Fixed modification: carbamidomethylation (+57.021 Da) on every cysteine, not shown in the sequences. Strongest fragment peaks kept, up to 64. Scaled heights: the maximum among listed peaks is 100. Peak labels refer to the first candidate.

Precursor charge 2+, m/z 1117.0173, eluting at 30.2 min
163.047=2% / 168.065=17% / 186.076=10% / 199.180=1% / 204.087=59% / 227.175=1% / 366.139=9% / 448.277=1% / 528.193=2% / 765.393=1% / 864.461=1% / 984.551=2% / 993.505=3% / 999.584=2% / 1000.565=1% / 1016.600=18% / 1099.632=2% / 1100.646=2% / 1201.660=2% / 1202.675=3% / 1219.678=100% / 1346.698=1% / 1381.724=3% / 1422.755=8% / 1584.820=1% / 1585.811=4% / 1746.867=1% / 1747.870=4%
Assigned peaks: y4+ = 448.28, b2+ = 227.18, a2+ = 199.18, ox HexNAc-2H2O = 168.07, ox HexNAc-H2O = 186.08, ox HexNAc = 204.09, ox HexHexNAc = 366.14, ox Hex2HexNAc = 528.19, Y0+ = 1016.60, Y1+ = 1219.68, Y2+ = 1422.76, Y3+ = 1584.82, Y4+ = 1746.87
Call: ILEVN[Glycan:HexNAc2Hex5]STLK (confidence 0.90)
Elemental formula: C91H157N13O50 | Calculated mass: 2232.0142 Da | Error: +2.6 ppm | Matched intensity: 88% | From protein: Amidase domain-containing protein (SMACR_00502, A0A8S9A442) | Location: 74-82 | Neutral mass: 2232.020 Da

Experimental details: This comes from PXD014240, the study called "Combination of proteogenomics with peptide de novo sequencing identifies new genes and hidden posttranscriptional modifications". The biological source of the sample is Sordaria macrospora. Conditions of this sample: strain: R19027 (wild type); genotype: wild type; genome: PRJNA391581; material: mycelium; time: 7 days; medium: BMM liquid medium; method: trypsin digestion, pH 8. Digested with trypsin.